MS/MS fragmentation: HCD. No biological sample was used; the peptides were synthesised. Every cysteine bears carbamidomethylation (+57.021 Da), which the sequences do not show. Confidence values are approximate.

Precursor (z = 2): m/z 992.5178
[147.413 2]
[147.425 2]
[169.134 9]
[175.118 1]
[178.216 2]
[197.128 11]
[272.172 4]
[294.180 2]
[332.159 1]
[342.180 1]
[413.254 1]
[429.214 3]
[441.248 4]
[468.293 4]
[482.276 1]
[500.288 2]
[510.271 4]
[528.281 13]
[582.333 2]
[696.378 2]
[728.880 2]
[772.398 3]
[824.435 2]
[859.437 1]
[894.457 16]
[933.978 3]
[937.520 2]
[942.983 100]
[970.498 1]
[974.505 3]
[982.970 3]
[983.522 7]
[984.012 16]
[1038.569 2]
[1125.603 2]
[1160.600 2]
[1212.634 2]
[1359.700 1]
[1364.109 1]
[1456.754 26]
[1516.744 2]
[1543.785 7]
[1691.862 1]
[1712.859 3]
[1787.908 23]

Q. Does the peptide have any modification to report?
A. None.

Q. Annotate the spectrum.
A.
- 175.118: y1 +R
- 272.172: y2 +P
- 468.293: y4 +PV
- 582.333: y5 +N
- 696.378: y6 +N
- 824.435: y7 +Q
- 937.520: y8 +L
- 1038.569: y9 +T
- 1125.603: y10 +S
- 1212.634: y11 +S
- 1359.700: y12 +F
- 1456.754: y13 +P
- 728.880: y13^2
- 1543.785: y14 +S
- 1787.908: y16 +PF
- 894.457: y16^2
- 942.983: y17^2 +P
- 197.128: b2 +VP
- 294.180: b3 +P
- 441.248: b4 +F
- 528.281: b5 +S
- 772.398: b7 +PF
- 859.437: b8 +S
- 1160.600: b11 +STL
- 1516.744: b14 +QNN
- 1712.859: b16 +PV
- 933.978: y17-18^2
- 510.271: b5-18
- 169.134: a2
- 413.254: a4
- 500.288: a5
- 984.012: p-17^2
- 332.159: internal PFS
- 342.180: internal PPF
- 429.214: internal PPFS

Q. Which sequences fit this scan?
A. {"VPPFSPFSSTLQNNPVPR": "confident, 99%"}

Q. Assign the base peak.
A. m/z 942.983: y17^2, the last 17 residues (PPFSPFSSTLQNNPVPR), charge 2+.

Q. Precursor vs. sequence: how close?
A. By calculation the m/z is 992.5180, which means an error of -0.2 ppm.

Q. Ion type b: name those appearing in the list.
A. b2, b3, b4, b5, b7, b8, b11, b14 and b16.

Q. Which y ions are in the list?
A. y1, y2, y4, y5, y6, y7, y8, y9, y10, y11, y12, y13, y14, y16 and y17.